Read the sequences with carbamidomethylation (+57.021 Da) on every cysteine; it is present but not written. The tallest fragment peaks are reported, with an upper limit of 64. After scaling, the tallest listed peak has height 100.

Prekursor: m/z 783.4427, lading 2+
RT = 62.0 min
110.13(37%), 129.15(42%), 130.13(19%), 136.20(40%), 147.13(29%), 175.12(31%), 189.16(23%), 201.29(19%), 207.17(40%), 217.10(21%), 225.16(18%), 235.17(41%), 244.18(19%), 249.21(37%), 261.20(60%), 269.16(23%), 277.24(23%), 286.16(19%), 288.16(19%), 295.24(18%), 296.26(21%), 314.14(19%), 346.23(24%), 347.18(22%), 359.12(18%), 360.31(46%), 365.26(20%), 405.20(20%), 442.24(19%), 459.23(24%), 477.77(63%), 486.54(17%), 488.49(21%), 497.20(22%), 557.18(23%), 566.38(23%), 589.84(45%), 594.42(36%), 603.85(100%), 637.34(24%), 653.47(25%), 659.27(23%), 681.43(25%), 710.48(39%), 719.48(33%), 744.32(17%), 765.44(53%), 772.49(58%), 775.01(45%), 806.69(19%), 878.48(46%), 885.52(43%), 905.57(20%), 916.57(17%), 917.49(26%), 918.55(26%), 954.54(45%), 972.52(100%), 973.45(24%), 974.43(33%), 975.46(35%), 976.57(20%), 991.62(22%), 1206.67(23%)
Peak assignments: nothing assigned
Potential peptides: none found
Measured neutral mass: 1564.871 Da

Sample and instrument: Organism of origin: Salmonella phage SPN3US. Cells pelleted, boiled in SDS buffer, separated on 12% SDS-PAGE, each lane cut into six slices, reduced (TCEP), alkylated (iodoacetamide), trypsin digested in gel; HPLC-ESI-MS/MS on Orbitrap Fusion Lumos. Recorded for this sample: material: cells; medium: M9CA medium with glucose. Proteins were subjected to digestion with trypsin. Instrument = Orbitrap Fusion Lumos. The fragment scans are low resolution (about ±0.5 m/z).